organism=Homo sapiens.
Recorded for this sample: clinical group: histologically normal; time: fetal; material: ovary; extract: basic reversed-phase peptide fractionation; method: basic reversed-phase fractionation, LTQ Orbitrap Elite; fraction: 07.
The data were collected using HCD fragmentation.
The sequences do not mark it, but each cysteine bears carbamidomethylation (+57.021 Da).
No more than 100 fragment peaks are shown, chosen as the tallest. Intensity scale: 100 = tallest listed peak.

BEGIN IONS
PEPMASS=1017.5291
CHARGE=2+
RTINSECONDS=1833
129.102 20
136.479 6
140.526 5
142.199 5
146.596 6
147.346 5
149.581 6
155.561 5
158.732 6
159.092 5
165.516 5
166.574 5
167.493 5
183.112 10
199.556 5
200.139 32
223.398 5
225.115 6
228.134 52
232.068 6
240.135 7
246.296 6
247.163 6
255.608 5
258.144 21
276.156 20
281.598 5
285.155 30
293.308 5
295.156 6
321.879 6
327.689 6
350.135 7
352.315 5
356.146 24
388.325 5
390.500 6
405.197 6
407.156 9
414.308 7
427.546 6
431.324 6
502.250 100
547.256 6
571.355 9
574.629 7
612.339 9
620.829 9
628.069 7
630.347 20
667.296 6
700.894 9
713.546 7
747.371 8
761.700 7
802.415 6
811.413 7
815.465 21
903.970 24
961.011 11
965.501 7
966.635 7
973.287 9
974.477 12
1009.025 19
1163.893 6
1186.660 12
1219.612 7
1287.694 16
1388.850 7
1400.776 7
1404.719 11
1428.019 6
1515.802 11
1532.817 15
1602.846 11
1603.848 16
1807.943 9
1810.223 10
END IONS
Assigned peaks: y2 +EK 276.156 | y3 +E 405.197 | y4 +P 502.250 | y5 +K 630.347 | y7 +GK 815.465 | y10 +NKE 1186.660 | y11 +T 1287.694 | y12 +L 1400.776 | y12^2 700.894 | y13 +D 1515.802 | y14 +S 1602.846 | y16^2 +GF 903.970 | b2 +NL 228.134 | b3 +G 285.155 | b7 747.371 | b11 1219.612 | b13 +GK 1404.719 | b14 +K 1532.817 | y1-H2O 129.102 | y2-H2O 258.144 | y5-H2O 612.339 | a2 200.139 | p-NH3^2 1009.025 | internal FSD 350.135 | internal PEE 356.146 | internal GFSD 407.156 | y14+i 1603.848
Ranking:
- NLGFSDLTNKEGKKPEEK	99%
Modifications: none
Molecular formula: C88H144N24O31
Precursor error: +0.4 ppm
Share of listed intensity explained: 61%
Bonds covered: 12 of 17
Protein: FACT complex subunit SPT16 (SUPT16H, Q9Y5B9)
Taxon: Homo sapiens
Residues whose order the peaks leave open: N1-L2, N9-E11, G12-K13, E17-K18